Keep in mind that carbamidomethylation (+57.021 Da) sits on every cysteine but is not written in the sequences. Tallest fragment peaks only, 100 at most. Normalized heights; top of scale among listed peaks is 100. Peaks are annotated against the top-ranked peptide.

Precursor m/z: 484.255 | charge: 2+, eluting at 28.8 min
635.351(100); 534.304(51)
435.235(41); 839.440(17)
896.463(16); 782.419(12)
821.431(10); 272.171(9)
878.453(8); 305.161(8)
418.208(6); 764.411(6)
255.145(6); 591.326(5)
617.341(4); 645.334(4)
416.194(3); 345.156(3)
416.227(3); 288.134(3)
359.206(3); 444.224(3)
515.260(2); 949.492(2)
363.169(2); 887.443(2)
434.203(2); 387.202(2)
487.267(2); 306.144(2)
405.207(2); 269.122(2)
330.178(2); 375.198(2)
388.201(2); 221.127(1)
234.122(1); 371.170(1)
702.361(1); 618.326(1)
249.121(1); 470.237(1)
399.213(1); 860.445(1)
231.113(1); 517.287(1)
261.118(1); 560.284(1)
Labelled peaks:
* 255.145 = y2-17
* 272.171 = y2
* 288.134 = internal-GFT-18
* 306.144 = internal-GFT
* 363.169 = internal-GGFT
* 416.194 = b5-18
* 418.208 = y3-17
* 434.203 = b5
* 435.235 = y3
* 515.260 = b6-18
* 534.304 = y4
* 617.341 = y5-18
* 618.326 = y5-17
* 635.351 = y5
* 764.411 = y6-18
* 782.419 = y6
* 821.431 = y7-18
* 839.440 = y7
* 878.453 = y8-18
* 896.463 = y8
Candidate: AGGFTVYPR
Confidence: 0.99
PTMs: none; Molecular formula: C45H66N12O12; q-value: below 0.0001; From protein: Beta-barrel porin type 2 (CCNA_00162, A0A0H3C3X1); Stretches of unproven order: P8-R9

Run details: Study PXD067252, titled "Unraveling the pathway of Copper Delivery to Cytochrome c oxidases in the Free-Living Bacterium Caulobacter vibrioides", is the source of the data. The specimen is from Caulobacter vibrioides NA1000. Enzyme: trypsin. The data come from timsTOF Pro.